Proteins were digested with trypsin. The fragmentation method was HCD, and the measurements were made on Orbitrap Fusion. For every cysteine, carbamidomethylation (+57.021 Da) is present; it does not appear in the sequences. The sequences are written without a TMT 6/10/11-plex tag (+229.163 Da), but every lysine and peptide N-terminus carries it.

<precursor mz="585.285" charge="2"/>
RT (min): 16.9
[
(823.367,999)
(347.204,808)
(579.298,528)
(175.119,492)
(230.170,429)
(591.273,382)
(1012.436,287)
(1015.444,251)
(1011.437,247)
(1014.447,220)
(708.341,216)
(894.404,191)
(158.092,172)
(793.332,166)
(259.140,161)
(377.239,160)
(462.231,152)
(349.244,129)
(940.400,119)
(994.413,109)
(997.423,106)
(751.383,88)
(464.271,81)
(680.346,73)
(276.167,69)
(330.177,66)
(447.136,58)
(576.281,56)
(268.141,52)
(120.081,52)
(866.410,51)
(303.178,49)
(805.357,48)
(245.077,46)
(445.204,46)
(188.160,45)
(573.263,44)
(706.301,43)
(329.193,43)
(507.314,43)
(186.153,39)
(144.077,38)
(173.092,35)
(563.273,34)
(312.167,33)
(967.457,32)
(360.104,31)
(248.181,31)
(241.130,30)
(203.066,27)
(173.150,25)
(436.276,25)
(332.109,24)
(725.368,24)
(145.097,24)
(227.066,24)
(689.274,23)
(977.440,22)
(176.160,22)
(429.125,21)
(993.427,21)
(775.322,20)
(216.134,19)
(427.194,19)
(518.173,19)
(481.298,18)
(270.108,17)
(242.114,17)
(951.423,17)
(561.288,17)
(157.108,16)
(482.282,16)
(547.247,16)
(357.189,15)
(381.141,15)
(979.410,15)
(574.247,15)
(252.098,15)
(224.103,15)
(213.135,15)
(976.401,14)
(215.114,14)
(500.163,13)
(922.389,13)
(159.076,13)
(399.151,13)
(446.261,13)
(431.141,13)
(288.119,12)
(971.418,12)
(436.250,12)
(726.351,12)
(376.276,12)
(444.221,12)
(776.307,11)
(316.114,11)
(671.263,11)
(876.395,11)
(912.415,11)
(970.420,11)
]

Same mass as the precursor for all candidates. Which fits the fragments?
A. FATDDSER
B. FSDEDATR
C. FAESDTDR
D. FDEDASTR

Best fit: B
Matching b and y ions: 4 for A, 13 for B, 3 for C and 5 for D.

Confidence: firm, 99%
Peak identities:
immonium F 120.081
int(AT-CO) 145.097
y1-H2O 157.108
y1-NH3 158.092
int(AT) 173.092
y1 175.119
int(SD) 203.066
int(DE-H2O) 227.066
intact tag 230.170
int(DE) 245.077
y2-NH3 259.140
int(DAT-H2O) 270.108
y2 276.167
int(DAT) 288.119
int(EDA) 316.114
y3-H2O 329.193
y3-NH3 330.177
int(SDE) 332.109
y3 347.204
a1 349.244
int(DED) 360.104
b1 377.239
int(DEDA) 431.141
a2 436.276
y4-H2O 444.221
y4-NH3 445.204
b2-H2O 446.261
int(SDED) 447.136
y4 462.231
b2 464.271
b3-H2O 561.288
y5-H2O 573.263
y5-NH3 574.247
p-H2O²⁺ 576.281
b3 579.298
y5 591.273
a4 680.346
y6-NH3 689.274
y6 706.301
b4 708.341
y7-H2O 775.322
y7-NH3 776.307
y7 793.332
b5-H2O 805.357
b5 823.367
a6 866.410
b6-H2O 876.395
b6 894.404
b7-H2O 977.440